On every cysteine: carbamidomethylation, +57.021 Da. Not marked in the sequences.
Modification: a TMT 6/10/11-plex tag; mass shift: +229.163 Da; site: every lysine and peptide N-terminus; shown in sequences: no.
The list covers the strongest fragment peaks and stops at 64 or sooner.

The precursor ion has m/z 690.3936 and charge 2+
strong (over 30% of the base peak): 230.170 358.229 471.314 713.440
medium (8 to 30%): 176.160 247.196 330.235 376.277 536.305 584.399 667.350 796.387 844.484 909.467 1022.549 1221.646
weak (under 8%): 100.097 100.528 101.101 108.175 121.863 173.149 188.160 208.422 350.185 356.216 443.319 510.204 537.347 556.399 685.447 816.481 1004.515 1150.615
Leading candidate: QLLEMCK
Probability: 99%
Chemical formula: C54[13C]8H108N12[15N]2O16S2
Calculated monoisotopic mass: 1378.7718 Da
Explained intensity: 87%
Cleavages seen: 6 of 6
Protein match: Tyrosine-protein kinase BTK (BTK, Q06187)
Protein's organism: Homo sapiens
Termini: one end was not made by the enzyme
Residues whose order the peaks leave open: none
What each peak is:
230.170 whole tag
358.229 b1
713.440 b4
471.314 b2
330.235 a1
796.387 y4
667.350 y3
584.399 b3
909.467 y5
536.305 y2
1022.549 y6
376.277 y1
844.484 b5
443.319 a2
556.399 a3
1004.515 b6
685.447 a4
816.481 a5
356.216 internal-LLE

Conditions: Material from Homo sapiens was analysed. Sample conditions: material: lysate mix of HEK293, K-562, HepG2 cells and placenta; method: kinobeads pull-down, TMT labelled. The protease here was trypsin.